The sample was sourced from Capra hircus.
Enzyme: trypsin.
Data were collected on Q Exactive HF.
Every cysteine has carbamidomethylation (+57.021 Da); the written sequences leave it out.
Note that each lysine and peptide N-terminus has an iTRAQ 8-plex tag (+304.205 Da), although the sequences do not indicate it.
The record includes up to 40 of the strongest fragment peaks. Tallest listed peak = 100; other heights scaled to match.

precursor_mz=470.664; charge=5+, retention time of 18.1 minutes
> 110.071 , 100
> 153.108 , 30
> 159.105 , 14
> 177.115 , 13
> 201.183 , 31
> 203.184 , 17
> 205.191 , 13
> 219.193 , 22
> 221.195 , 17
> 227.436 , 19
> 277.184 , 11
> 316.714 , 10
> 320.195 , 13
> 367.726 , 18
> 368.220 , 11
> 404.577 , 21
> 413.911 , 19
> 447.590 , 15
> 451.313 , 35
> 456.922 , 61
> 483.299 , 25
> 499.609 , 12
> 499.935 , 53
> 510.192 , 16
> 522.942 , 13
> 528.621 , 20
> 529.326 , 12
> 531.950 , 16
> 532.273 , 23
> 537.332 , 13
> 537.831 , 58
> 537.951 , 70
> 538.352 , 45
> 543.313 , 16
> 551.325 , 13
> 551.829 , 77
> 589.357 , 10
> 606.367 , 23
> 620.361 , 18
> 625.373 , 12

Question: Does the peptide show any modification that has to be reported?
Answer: No.

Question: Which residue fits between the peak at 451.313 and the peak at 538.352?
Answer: For a gap of 87.039, the match is serine (S), with residue mass 87.032.

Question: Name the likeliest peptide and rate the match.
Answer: KNNHHEENISSK
Posterior probability: 0.99
Other possibilities: none in contention

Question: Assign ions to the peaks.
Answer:
110.071	H immonium
368.220	b4+++
413.911	b5+++
451.313	y1
456.922	b6+++
483.299	b3++
499.935	b7+++
510.192	int. HEEN
537.951	b8+++
538.352	y2
543.313	b4-NH3++
551.829	b4++
620.361	b5++
625.373	y3

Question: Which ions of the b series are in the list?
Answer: b3, b4, b5, b6, b7 and b8.

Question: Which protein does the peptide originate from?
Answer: Spectrin alpha chain, non-erythrocytic 1 (A0A8C2SGB4), residues 1944 to 1955 (other genes whose proteins hold it: 4).